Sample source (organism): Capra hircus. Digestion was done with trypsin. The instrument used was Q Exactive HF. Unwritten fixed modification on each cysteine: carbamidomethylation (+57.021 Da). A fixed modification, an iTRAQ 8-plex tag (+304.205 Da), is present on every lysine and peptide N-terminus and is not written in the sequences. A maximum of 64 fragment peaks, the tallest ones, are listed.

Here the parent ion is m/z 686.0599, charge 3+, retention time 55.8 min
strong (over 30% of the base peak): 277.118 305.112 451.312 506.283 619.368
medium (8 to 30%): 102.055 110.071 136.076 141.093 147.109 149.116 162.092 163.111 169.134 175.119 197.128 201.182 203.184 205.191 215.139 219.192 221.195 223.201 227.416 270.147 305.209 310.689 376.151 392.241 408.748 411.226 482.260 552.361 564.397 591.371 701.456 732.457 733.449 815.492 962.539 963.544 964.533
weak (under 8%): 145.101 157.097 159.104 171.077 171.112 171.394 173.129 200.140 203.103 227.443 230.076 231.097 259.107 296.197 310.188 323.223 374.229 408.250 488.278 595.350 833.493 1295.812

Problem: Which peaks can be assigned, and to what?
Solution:
* 451.312 = y1 +K
* 552.361 = y2 +T
* 392.241 = b1 +S
* 506.283 = b2 +N
* 619.368 = b3 +L
* 732.457 = b4 +L
* 833.493 = b5 +T
* 962.539 = b6 +E
* 963.544 = y6-H2O
* 488.278 = b2-H2O
* 815.492 = b5-H2O
* 591.371 = a3
* 102.055 = E immonium
* 305.209 = whole tag

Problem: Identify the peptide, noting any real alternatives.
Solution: {"SNLLTELSDNLTK": "99%"}